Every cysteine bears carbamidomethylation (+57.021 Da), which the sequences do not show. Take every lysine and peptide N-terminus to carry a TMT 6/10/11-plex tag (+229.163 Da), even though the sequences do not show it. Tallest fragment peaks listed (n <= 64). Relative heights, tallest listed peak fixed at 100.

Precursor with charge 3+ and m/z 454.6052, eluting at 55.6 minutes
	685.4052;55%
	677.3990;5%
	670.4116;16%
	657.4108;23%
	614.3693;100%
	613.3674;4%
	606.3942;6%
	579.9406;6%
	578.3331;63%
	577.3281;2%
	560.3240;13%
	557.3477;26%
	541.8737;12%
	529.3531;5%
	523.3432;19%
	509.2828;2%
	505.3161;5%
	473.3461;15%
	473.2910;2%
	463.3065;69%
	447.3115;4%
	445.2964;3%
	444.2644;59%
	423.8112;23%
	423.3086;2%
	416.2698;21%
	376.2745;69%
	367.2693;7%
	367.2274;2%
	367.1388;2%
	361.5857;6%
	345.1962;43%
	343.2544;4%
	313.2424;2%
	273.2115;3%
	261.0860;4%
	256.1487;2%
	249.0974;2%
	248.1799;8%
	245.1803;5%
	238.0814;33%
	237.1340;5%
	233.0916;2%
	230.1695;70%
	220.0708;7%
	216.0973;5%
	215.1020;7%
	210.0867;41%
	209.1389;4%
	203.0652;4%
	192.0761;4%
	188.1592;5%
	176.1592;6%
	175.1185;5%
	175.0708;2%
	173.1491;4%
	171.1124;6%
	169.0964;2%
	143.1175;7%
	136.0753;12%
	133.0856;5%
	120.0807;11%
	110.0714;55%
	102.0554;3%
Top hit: DVIGAVDSK
Match probability: 99%
PTMs: only the fixed ones
Molecular formula: C54[13C]8H106N12[15N]2O19
Calculated monoisotopic mass: 1360.7968 Da
Explained intensity: 64%
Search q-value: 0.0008
Protein match: A-kinase anchor protein 13 (Akap13, E9Q394)
Protein positions: 2146-2154
Measured neutral mass: 1360.794 Da
Residues whose order the peaks leave open: none
Fragment ions: 376.2745 y1; 463.3065 y2; 578.3331 y3; 677.3990 y4; 345.1962 b1; 444.2644 b2; 557.3477 b3; 614.3693 b4; 685.4052 b5; 445.2964 y2-H2O; 560.3240 y3-H2O; 416.2698 a2; 529.3531 a3; 657.4108 a5; 143.1175 int. IG-CO; 171.1124 int. IG; 175.0708 int. DS-CO; 203.0652 int. DS; 215.1020 int. VD; 230.1695 intact tag

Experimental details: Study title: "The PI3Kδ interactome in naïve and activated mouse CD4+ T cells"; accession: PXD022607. The sample material stems from Mus musculus. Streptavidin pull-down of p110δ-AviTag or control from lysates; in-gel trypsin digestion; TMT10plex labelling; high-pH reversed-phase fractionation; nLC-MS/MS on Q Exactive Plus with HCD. Sample details: material: CD4+ T cell blasts; extract: streptavidin affinity purification; mixed: p110δ-AviTag vs control pull-down, unstimulated vs TCR-stimulated. The proteins underwent trypsin digestion. The peptide ions were fragmented by HCD; the mass spectrometer was Q Exactive Plus.